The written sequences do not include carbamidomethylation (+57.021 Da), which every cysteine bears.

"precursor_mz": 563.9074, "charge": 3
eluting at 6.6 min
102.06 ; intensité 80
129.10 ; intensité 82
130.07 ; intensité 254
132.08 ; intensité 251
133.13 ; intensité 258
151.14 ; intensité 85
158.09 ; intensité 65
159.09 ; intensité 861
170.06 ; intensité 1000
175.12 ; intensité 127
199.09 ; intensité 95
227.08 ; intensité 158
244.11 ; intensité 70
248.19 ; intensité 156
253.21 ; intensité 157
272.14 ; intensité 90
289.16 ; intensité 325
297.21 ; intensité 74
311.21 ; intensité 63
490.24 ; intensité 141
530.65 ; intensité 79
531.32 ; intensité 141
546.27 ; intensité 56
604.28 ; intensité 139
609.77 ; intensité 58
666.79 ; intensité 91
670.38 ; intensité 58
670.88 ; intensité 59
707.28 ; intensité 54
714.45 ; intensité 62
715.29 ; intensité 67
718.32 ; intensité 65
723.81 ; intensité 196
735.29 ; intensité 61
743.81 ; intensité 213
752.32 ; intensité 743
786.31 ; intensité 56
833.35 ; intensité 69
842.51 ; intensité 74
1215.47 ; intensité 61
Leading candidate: WGNNNRDN(deam)NNSNNR - 0.80; else WGNNN(deam)RDNNNSNNR - 0.10; else WGNNNRDNN(deam)NSNNR - 0.05
Protein's organism: Homo sapiens
Fragment assignments (first sequence): y1-NH3 (158.09), immonium W (159.09), y1 (175.12), b2 (244.11), y2-NH3 (272.14), y2 (289.16), y4 (490.24), y5 (604.28), y10 2+ (609.77), y11 2+ (666.79), y12-NH3 2+ (715.29), y6 (718.32), y12 2+ (723.81), y13-NH3 2+ (743.81), y13 2+ (752.32), y7 (833.35)

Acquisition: The sample was taken from Homo sapiens. Recorded for this sample: material: T lymphocyte nuclei; silac mix: resting vs IL-2 stimulated 5 min. The proteins had been digested by trypsin. Fragmentation was carried out by HCD.